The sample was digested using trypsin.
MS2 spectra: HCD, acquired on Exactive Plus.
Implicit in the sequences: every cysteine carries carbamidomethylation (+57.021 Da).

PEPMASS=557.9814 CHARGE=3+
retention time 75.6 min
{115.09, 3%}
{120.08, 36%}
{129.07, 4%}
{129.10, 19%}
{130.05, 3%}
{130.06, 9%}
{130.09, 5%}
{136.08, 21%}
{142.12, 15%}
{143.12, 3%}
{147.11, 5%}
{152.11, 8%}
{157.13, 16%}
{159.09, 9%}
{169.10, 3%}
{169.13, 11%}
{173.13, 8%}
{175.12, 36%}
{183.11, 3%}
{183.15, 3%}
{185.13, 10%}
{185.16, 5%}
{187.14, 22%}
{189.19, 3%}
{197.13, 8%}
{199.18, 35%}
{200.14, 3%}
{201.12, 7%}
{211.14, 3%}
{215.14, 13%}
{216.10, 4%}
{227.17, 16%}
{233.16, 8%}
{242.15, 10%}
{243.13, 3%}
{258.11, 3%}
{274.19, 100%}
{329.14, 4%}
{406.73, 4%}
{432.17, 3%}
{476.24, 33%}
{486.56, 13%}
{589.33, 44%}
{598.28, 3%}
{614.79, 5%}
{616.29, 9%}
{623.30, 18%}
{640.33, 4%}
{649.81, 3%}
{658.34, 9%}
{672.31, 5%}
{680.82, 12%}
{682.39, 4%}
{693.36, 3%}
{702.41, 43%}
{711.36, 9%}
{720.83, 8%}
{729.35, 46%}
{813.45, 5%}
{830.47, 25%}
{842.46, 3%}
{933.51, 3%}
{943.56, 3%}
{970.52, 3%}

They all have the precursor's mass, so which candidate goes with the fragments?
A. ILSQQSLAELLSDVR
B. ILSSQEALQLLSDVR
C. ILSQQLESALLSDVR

Pick B, ILSSQEALQLLSDVR. Looking at matched b and y ions, we get 7 for A, 11 for B and 7 for C.

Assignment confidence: 99%
Labelled peaks:
AL-CO internal 157.13
LS-CO internal 173.13
y1 175.12
LS-H2O internal 183.11
AL internal 185.13
a2 199.18
LS internal 201.12
SQ internal 216.10
b2 227.17
LQ internal 242.15
QE internal 258.11
y2 274.19
QEA internal 329.14
y7-H2O^2 406.73
SSQE internal 432.17
y4 476.24
y5 589.33
b6-H2O 640.33
b6 658.34
y6 702.41
b7-H2O 711.36
y7-NH3 813.45
y7 830.47
b8 842.46
y8 943.56
b9 970.52